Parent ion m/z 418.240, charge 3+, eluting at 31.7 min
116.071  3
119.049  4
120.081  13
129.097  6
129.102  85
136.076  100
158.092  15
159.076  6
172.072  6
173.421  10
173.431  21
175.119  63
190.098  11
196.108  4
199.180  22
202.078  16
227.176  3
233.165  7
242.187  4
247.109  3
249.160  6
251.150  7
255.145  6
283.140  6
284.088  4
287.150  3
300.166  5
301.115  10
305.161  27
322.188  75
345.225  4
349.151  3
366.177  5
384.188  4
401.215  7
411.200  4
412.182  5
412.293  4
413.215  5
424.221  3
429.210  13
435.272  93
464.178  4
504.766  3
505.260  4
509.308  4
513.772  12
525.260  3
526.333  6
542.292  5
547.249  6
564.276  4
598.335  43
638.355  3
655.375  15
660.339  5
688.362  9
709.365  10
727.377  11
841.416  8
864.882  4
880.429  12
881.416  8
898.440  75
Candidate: LIKGNEYIFR
Est. probability: 50%
Lower-ranked matches: LLKGNEYIFR - 50%
Ions assigned, taking the likeliest candidate:
m/z 175.12: y1 +R
m/z 322.19: y2 +F
m/z 435.27: y3 +I
m/z 598.34: y4 +Y
m/z 727.38: y5 +E
m/z 841.42: y6 +N
m/z 898.44: y7 +G
m/z 513.77: y8²⁺ +K
m/z 227.18: b2 +LI
m/z 412.29: b4 +KG
m/z 526.33: b5 +N
m/z 655.38: b6 +E
m/z 158.09: y1-NH3
m/z 305.16: y2-NH3
m/z 709.37: y5-H2O
m/z 880.43: y7-H2O
m/z 881.42: y7-NH3
m/z 504.77: y8-H2O²⁺
m/z 505.26: y8-NH3²⁺
m/z 509.31: b5-NH3
m/z 638.36: b6-NH3
m/z 401.22: b7-NH3²⁺
m/z 199.18: a2
m/z 172.07: int GN
m/z 242.19: int IK
m/z 300.17: int KGN
m/z 301.12: int GNE
m/z 424.22: int YIF
m/z 429.21: int KGNE
m/z 464.18: int GNEY
m/z 120.08: imm(F)
m/z 136.08: imm(Y)

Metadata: Cleavage enzyme: trypsin. MS instrument: Orbitrap Fusion | fragmentation: HCD.